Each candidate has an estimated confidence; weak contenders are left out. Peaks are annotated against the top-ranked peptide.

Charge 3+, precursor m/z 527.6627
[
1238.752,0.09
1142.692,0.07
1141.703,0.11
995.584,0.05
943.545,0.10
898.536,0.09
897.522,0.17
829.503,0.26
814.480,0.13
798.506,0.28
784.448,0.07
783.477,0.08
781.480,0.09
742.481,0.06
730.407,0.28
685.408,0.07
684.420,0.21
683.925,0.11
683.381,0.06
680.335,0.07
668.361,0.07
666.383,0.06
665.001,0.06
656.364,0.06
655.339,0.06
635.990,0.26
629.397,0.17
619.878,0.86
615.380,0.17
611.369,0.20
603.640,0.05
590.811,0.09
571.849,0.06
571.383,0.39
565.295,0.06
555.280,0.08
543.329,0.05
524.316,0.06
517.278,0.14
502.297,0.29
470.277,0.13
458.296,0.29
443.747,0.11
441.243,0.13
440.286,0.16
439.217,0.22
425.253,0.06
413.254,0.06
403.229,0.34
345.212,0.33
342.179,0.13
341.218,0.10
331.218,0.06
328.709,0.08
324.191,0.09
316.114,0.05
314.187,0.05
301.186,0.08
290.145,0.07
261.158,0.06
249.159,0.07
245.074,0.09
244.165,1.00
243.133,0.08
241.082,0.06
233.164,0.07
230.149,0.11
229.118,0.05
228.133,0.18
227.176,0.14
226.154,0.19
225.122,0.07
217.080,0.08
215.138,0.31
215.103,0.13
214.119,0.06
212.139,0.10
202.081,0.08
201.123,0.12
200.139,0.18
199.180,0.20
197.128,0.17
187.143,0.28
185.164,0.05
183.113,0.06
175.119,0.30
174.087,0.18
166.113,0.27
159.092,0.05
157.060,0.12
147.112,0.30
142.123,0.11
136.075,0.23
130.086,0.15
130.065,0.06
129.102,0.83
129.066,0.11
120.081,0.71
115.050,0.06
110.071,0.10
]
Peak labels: {"y1 +K": 147.112, "y2 +P": 244.165, "y3 +T": 345.212, "y4 +I": 458.296, "y5 +I": 571.383, "y7 +NL": 798.506, "y10 +PFV": 1141.703, "y11 +P": 1238.752, "y11 2+": 619.878, "y12 2+ +K": 683.925, "b2 +IT": 215.138, "b4 +KP": 440.286, "b7 +PFV": 783.477, "b8 +N": 897.522, "y1-H2O": 129.102, "y1-NH3": 130.086, "y2-H2O": 226.154, "y7-NH3": 781.480, "y11-NH3 2+": 611.369, "b2-H2O": 197.128, "a2": 187.143, "internal NLI": 341.218, "internal PPF": 342.179, "internal KPPF": 470.277, "imm. F": 120.081}
What it could be:
* ITKPPFVNLIITPK (firm)
Chemical formula: C77H129N17O18
Calculated monoisotopic mass: 1579.9702 Da
Mass error: -2.5 ppm
Matched intensity: 47%
Neutral mass: 1579.966 Da
Stretches of unproven order: I1-T2, P5-V7

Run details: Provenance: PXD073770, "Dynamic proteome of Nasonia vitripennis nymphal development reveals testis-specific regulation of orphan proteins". The sample was obtained from Nasonia vitripennis. The peptides come from proteins digested with trypsin. MS instrument: Q Exactive HF.